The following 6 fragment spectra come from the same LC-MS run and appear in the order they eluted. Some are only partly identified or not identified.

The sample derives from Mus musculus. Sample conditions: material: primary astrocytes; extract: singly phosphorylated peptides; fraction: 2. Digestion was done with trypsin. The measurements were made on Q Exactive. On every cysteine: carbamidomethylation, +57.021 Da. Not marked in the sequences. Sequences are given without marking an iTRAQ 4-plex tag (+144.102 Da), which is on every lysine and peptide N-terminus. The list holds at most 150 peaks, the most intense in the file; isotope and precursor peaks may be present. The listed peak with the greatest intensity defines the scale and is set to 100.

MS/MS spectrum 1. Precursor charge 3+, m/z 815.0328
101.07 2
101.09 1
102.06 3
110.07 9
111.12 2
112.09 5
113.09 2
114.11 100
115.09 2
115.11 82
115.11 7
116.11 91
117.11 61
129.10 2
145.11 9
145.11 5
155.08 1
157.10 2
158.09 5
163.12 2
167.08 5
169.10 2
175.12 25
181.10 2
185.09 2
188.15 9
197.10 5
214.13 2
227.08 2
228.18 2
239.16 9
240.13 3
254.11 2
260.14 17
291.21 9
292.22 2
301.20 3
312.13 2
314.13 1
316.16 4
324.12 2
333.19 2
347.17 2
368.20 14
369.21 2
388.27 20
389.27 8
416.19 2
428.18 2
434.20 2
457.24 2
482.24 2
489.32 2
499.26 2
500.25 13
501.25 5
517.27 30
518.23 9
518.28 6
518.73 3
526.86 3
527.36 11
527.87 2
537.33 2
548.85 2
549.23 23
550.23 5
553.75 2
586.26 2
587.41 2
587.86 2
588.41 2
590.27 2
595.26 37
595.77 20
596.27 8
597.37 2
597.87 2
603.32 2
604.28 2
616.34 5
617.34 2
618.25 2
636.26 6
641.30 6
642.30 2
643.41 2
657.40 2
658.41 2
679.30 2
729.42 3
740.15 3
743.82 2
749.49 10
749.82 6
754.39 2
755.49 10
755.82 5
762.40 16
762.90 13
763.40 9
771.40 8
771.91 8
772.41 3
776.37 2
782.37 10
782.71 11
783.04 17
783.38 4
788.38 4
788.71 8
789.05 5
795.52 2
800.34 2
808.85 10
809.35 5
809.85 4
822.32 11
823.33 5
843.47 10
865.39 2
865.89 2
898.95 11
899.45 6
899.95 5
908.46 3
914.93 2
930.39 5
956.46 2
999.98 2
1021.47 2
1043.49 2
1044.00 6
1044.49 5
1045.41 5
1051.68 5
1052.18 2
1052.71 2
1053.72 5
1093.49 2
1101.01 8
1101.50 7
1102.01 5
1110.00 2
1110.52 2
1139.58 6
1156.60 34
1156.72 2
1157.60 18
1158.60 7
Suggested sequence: DSSDSADGRAT[+79.9663]PSENLVPSSAR (almost certain)
Bond coverage: 15 of 21
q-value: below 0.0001
Taxon: Mus musculus
Ion assignments: 102.06 imm(E) | 112.09 imm(R-NH3) | 114.11 tag reporter | 115.11 tag reporter | 115.11 tag reporter | 116.11 tag reporter | 117.11 tag reporter | 145.11 intact tag | 157.10 internal PS-CO | 158.09 y1-NH3 | 167.08 internal PS-H2O | 175.12 y1 | 185.09 internal PS | 214.13 internal GR | 260.14 b1 | 314.13 internal PSE | 316.16 y3-NH3 | 333.19 y3 | 347.17 b2 | 416.19 b3-H2O | 428.18 internal PSEN | 434.20 b3 | 499.26 y5-H2O | 500.25 y5-NH3 | 501.25 y5-NH3 iso1 | 517.27 y5 | 518.23 b9++ | 518.28 y5 iso1 | 518.73 b9++ iso1 | 549.23 b4 | 550.23 b4 iso1 | 553.75 b10++ | 595.26 b11-H3PO4++ | 595.77 b11-H3PO4++ iso1 | 596.27 b11-H3PO4++ iso2 | 616.34 y6 | 617.34 y6 iso1 | 618.25 b5-H2O | 636.26 b5 | 729.42 y7 | 762.40 y15-H3PO4++ | 762.90 y15-H3PO4++ iso1 | 763.40 y15-H3PO4++ iso2 | 782.37 precursor-H3PO4+++ | 782.71 precursor-H3PO4+++ iso1 | 783.04 precursor-H3PO4+++ iso2 | 783.38 precursor-H3PO4+++ iso3 | 808.85 b15-H3PO4++ | 809.35 b15-H3PO4++ iso1 | 809.85 b15-H3PO4++ iso2 | 822.32 b7 | 823.33 b7 iso1 | 843.47 y8 | 865.39 b16-H3PO4++ | 865.89 b16-H3PO4++ iso1 | 898.95 y18-H3PO4++ | 899.45 y18-H3PO4++ iso1 | 899.95 y18-H3PO4++ iso2 | 914.93 b17-H3PO4++ | 956.46 y19-H3PO4++ | 999.98 y20-H3PO4++ | 1043.49 y21-H3PO4++ | 1139.58 y11-NH3 | 1156.60 y11 | 1157.60 y11 iso1 | 1158.60 y11 iso2

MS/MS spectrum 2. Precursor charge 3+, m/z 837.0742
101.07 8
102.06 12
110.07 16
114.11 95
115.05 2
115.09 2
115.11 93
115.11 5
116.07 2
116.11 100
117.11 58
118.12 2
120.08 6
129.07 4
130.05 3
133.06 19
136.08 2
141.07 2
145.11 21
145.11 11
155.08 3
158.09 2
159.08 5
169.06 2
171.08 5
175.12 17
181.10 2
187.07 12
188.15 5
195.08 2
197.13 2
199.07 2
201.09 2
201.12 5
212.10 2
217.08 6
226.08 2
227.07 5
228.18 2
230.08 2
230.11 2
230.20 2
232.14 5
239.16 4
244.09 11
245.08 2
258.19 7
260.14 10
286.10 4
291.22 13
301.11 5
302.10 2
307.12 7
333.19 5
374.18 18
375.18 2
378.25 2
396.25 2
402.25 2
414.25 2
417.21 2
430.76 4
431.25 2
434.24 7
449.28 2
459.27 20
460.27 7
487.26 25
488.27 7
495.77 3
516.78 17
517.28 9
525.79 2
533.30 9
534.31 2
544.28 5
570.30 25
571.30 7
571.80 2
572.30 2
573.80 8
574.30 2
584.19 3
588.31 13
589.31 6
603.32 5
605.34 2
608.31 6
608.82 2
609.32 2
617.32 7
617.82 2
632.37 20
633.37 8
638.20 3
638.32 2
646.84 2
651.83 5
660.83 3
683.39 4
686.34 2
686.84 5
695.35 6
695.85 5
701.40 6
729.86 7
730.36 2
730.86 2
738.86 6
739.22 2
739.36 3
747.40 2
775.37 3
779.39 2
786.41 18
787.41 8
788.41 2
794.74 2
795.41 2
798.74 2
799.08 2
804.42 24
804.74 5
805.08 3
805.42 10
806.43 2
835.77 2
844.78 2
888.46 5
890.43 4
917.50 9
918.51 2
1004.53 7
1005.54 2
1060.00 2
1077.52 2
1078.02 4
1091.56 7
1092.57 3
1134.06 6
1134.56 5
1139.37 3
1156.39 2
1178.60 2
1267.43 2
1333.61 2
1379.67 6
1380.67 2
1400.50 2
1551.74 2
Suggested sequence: LSSSKS[+79.9663]GDNSSSSLGDVVTGTR (about even); LS[+79.9663]SSKSGDNSSSSLGDVVTGTR (less likely); LSS[+79.9663]SKSGDNSSSSLGDVVTGTR (less likely); LSSS[+79.9663]KSGDNSSSSLGDVVTGTR (less likely)
Too few site-determining ions to place the modification firmly.
Taxon: Mus musculus
Ion assignments (first sequence): 114.11 tag reporter | 115.11 tag reporter | 115.11 tag reporter | 116.11 tag reporter | 117.11 tag reporter | 118.12 tag reporter iso1 | 145.11 intact tag | 158.09 y1-NH3 | 175.12 y1 | 230.20 a1 | 258.19 b1 | 333.19 y3 | 396.25 b5++ | 414.25 b3-H2O | 417.21 y4-NH3 | 430.76 b6-H3PO4++ | 434.24 y4 | 459.27 b7-H3PO4++ | 516.78 b8-H3PO4++ | 517.28 b8-H3PO4++ iso1 | 533.30 y5 | 534.31 y5 iso1 | 573.80 b9-H3PO4++ | 574.30 b9-H3PO4++ iso1 | 617.32 b10-H3PO4++ | 617.82 b10-H3PO4++ iso1 | 632.37 y6 | 633.37 y6 iso1 | 660.83 b11-H3PO4++ | 747.40 y7 | 786.41 y8-H2O | 787.41 y8-H2O iso1 | 788.41 y8-H2O iso2 | 804.42 y8 | 805.42 y8 iso1 | 806.43 y8 iso2 | 890.43 b16-H3PO4++ | 917.50 y9 | 918.51 y9 iso1 | 1004.53 y10 | 1005.54 y10 iso1 | 1077.52 y21-H3PO4++ | 1078.02 y21-H3PO4++ iso1 | 1091.56 y11 | 1092.57 y11 iso1 | 1178.60 y12 | 1379.67 y14 | 1380.67 y14 iso1 | 1551.74 y16

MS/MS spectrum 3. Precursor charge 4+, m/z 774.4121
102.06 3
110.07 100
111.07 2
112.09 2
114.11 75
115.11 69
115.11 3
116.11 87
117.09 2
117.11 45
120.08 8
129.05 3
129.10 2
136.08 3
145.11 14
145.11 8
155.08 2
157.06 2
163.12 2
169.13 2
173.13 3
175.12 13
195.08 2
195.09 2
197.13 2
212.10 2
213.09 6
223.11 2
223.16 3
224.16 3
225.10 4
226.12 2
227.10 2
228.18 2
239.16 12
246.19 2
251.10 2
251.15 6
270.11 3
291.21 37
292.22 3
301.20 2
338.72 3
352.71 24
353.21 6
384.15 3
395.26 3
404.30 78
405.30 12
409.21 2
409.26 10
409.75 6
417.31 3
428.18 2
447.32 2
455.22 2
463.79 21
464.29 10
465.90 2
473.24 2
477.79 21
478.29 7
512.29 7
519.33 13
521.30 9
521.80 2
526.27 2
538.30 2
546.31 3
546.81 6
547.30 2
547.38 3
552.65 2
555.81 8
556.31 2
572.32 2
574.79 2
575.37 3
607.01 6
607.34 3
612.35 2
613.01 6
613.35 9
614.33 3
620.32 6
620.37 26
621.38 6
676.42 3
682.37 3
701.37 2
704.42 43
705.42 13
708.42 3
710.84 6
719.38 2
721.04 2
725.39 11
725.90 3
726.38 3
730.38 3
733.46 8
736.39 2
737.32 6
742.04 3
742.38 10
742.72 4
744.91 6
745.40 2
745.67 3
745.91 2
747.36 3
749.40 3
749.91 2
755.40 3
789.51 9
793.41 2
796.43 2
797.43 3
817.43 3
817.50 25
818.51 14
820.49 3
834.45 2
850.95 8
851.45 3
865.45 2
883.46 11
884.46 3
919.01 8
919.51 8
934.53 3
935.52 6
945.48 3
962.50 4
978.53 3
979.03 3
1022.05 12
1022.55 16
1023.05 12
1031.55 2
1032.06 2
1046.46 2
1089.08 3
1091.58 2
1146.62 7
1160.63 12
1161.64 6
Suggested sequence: KSAELHSSLQERLS[+79.9663]PENSITDLK (about even); KSAELHSS[+79.9663]LQERLSPENSITDLK (less likely); KSAELHS[+79.9663]SLQERLSPENSITDLK (less likely)
Too few site-determining ions to place the modification firmly.
Taxon: Mus musculus
Ion assignments (first sequence): 102.06 imm(E) | 110.07 imm(H) | 111.07 imm(H) iso1 | 112.09 imm(R-NH3) | 114.11 tag reporter | 115.11 tag reporter | 115.11 tag reporter | 116.11 tag reporter | 117.11 tag reporter | 145.11 intact tag | 223.16 internal LH-CO | 225.10 internal HS | 227.10 internal PE | 251.15 internal LH | 291.21 y1 | 292.22 y1 iso1 | 352.71 b4++ | 353.21 b4++ iso1 | 404.30 y2 | 405.30 y2 iso1 | 409.26 b5++ | 409.75 b5++ iso1 | 417.31 b1 | 428.18 internal PENS | 477.79 b6++ | 478.29 b6++ iso1 | 512.29 b7-H2O++ | 519.33 y3 | 521.30 b7++ | 521.80 b7++ iso1 | 547.38 a3 | 555.81 b8-H2O++ | 556.31 b8-H2O++ iso1 | 575.37 b3 | 620.37 y4 | 621.38 y4 iso1 | 676.42 a4 | 704.42 b4 | 705.42 b4 iso1 | 721.04 b16+++ | 733.46 y5 | 749.91 b11++ | 789.51 a5 | 817.50 b5 | 818.51 b5 iso1 | 820.49 y6 | 919.01 b14-H3PO4++ | 919.51 b14-H3PO4++ iso1 | 934.53 y7 | 978.53 y16-H3PO4++ | 979.03 y16-H3PO4++ iso1 | 1022.05 y17-H3PO4++ | 1022.55 y17-H3PO4++ iso1 | 1023.05 y17-H3PO4++ iso2 | 1089.08 b17-H3PO4++ | 1160.63 y9 | 1161.64 y9 iso1

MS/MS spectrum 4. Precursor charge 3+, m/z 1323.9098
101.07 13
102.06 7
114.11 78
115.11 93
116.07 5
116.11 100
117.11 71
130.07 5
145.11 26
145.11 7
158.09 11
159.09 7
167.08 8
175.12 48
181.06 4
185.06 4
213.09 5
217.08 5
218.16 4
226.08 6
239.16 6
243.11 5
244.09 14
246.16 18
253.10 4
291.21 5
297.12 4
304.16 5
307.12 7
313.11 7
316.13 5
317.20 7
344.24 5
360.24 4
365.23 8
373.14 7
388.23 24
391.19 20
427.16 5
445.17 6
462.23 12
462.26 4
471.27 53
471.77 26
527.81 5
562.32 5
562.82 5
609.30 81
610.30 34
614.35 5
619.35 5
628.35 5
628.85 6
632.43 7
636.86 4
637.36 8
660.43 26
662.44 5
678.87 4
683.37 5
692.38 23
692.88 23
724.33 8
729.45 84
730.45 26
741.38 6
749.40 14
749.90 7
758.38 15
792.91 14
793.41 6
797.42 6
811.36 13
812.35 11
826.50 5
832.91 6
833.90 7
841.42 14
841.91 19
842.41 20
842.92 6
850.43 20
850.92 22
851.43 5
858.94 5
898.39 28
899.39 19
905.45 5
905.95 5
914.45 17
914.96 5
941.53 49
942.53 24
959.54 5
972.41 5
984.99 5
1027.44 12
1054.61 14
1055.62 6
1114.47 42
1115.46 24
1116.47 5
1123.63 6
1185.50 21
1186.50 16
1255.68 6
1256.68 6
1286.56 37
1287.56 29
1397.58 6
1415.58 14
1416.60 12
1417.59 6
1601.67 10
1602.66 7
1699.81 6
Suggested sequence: TAAKS[+79.9663]PDLSNQNSDQANEEWETASESSDFASER (almost certain)
Bond coverage: 19 of 32
Taxon: Mus musculus
Ion assignments: 101.07 imm(Q) | 102.06 imm(E) | 114.11 tag reporter | 115.11 tag reporter | 116.11 tag reporter | 117.11 tag reporter | 145.11 intact tag | 158.09 y1-NH3 | 159.09 imm(W) | 175.12 y1 | 213.09 internal PD | 217.08 internal SE | 218.16 a1 | 243.11 internal NQ | 244.09 internal DQ | 246.16 b1 | 304.16 y2 | 316.13 internal EW | 317.20 b2 | 344.24 internal AK | 360.24 a3 | 365.23 b5-H3PO4++ | 373.14 internal NEE | 388.23 b3 | 391.19 y3 | 427.16 internal EEW-H2O | 445.17 internal EEW | 462.23 y4 | 471.27 b7-H3PO4++ | 471.77 b7-H3PO4++ iso1 | 527.81 b8-H3PO4++ | 609.30 y5 | 610.30 y5 iso1 | 628.35 b10-H3PO4++ | 628.85 b10-H3PO4++ iso1 | 632.43 a4 | 660.43 b4 | 692.38 b11-H3PO4++ | 692.88 b11-H3PO4++ iso1 | 724.33 y6 | 729.45 b5-H3PO4 | 730.45 b5-H3PO4 iso1 | 749.40 b12-H3PO4++ | 749.90 b12-H3PO4++ iso1 | 792.91 b13-H3PO4++ | 793.41 b13-H3PO4++ iso1 | 811.36 y7 | 812.35 y7 iso1 | 826.50 b6-H3PO4 | 841.91 b13++ | 842.41 b13++ iso1 | 842.92 b13++ iso2 | 850.43 b14-H3PO4++ | 850.92 b14-H3PO4++ iso1 | 851.43 b14-H3PO4++ iso2 | 898.39 y8 | 899.39 y8 iso1 | 914.45 b15-H3PO4++ | 914.96 b15-H3PO4++ iso1 | 941.53 b7-H3PO4 | 942.53 b7-H3PO4 iso1 | 1027.44 y9 | 1054.61 b8-H3PO4 | 1055.62 b8-H3PO4 iso1 | 1114.47 y10 | 1115.46 y10 iso1 | 1116.47 y10 iso2 | 1185.50 y11 | 1186.50 y11 iso1 | 1255.68 b10-H3PO4 | 1256.68 b10-H3PO4 iso1 | 1286.56 y12 | 1287.56 y12 iso1 | 1397.58 y13-H2O | 1415.58 y13 | 1416.60 y13 iso1 | 1417.59 y13 iso2 | 1601.67 y14 | 1602.66 y14 iso1

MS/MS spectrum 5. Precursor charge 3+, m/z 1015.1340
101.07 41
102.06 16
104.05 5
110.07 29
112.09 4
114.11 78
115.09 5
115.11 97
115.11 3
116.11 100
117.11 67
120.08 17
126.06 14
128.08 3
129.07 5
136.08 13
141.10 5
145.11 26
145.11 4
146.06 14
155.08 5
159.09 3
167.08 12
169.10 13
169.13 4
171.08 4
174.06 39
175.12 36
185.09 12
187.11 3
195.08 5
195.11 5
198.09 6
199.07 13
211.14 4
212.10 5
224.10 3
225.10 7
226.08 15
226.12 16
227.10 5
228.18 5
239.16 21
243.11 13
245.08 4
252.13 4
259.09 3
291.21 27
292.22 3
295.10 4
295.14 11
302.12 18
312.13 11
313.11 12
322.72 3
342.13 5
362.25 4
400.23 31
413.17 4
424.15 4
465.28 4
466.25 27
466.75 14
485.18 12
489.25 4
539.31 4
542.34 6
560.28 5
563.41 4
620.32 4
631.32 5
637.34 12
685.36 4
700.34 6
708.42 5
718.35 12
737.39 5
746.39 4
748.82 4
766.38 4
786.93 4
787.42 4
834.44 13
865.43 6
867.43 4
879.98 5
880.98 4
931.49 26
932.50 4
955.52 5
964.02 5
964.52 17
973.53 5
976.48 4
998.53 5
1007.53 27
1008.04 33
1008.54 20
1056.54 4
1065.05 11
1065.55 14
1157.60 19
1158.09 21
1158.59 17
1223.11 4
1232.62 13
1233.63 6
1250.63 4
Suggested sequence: EGSAAAS[+79.9663]PADMELDSDVEIPPGSQSSK (highly likely)
Bond coverage: 8 of 26
Taxon: Mus musculus
Ion assignments: 101.07 imm(Q) | 102.06 imm(E) | 104.05 imm(M) | 114.11 tag reporter | 115.11 tag reporter | 115.11 tag reporter | 116.11 tag reporter | 117.11 tag reporter | 145.11 intact tag | 291.21 y1 | 292.22 y1 iso1 | 465.28 y3 | 466.25 y8++ | 466.75 y8++ iso1 | 489.25 b4 | 560.28 b5 | 631.32 b6 | 685.36 y12-H2O++ | 700.34 b7-H3PO4 | 737.39 y6 | 834.44 y7 | 931.49 y8 | 932.50 y8 iso1

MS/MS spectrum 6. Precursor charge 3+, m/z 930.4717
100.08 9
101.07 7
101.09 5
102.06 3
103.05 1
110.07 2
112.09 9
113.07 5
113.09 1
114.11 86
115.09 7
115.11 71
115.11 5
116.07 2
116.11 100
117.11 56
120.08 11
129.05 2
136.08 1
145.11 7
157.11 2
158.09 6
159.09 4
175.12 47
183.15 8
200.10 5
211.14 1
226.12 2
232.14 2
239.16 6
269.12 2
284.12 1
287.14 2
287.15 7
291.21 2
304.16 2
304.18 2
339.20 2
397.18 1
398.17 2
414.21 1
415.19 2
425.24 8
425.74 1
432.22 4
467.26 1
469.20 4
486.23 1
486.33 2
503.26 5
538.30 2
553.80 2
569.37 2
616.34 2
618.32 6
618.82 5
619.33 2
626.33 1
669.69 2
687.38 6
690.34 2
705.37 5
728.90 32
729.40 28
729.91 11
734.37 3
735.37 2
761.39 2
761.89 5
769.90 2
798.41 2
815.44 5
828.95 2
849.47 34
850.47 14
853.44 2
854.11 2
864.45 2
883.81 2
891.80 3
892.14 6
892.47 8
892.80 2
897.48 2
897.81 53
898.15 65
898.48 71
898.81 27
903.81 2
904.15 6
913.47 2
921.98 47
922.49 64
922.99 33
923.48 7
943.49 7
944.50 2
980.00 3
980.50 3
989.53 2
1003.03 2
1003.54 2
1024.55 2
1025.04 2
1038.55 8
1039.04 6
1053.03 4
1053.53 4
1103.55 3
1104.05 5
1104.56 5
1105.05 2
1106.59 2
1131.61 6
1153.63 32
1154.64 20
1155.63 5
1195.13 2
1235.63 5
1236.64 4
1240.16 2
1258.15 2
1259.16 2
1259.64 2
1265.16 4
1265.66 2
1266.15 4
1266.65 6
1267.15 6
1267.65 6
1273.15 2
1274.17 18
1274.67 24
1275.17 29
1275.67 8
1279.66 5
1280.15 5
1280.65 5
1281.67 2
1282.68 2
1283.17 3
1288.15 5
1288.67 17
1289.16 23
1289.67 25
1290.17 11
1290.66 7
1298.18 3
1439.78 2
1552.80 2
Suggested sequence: SKT[+79.9663]FDWAEFRPIQQALAQER (about even); S[+79.9663]KTFDWAEFRPIQQALAQER (less likely)
Too few site-determining ions to place the modification firmly.
Ion assignments (first sequence): 101.07 imm(Q) | 102.06 imm(E) | 112.09 imm(R-NH3) | 113.09 imm(R-NH3) iso1 | 114.11 tag reporter | 115.11 tag reporter | 115.11 tag reporter | 116.11 tag reporter | 117.11 tag reporter | 120.08 imm(F) | 145.11 intact tag | 157.11 y1-H2O | 158.09 y1-NH3 | 159.09 imm(W) | 175.12 y1 | 183.15 internal PI-CO | 200.10 internal QA | 211.14 internal PI | 232.14 b1 | 287.14 y2-NH3 | 304.16 y2 | 304.18 internal FR | 339.20 internal PIQ | 414.21 y3-H2O | 415.19 y3-NH3 | 425.24 b5-H3PO4++ | 425.74 b5-H3PO4++ iso1 | 432.22 y3 | 467.26 internal PIQQ | 486.23 y4-NH3 | 486.33 b2-H2O | 503.26 y4 | 538.30 internal PIQQA | 553.80 b7-H3PO4++ | 616.34 y5 | 618.32 b8-H3PO4++ | 618.82 b8-H3PO4++ iso1 | 619.33 b8-H3PO4++ iso2 | 687.38 y6 | 728.90 y12++ | 729.40 y12++ iso1 | 729.91 y12++ iso2 | 769.90 b10-H3PO4++ | 798.41 y7-NH3 | 815.44 y7 | 828.95 y14++ | 849.47 b5-H3PO4 | 850.47 b5-H3PO4 iso1 | 897.81 precursor-H3PO4+++ | 898.15 precursor-H3PO4+++ iso1 | 898.48 precursor-H3PO4+++ iso2 | 898.81 precursor-H3PO4+++ iso3 | 913.47 y15-NH3++ | 921.98 y15++ | 922.49 y15++ iso1 | 922.99 y15++ iso2 | 923.48 y15++ iso3 | 943.49 y8 | 944.50 y8 iso1 | 1003.03 b14-H3PO4++ | 1038.55 b15-H3PO4++ | 1039.04 b15-H3PO4++ iso1 | 1053.03 y17++ | 1053.53 y17++ iso1 | 1106.59 b7-H3PO4 | 1153.63 y10 | 1154.64 y10 iso1 | 1155.63 y10 iso2 | 1235.63 b8-H3PO4 | 1236.64 b8-H3PO4 iso1 | 1259.16 b19-H3PO4++ | 1439.78 y12-NH3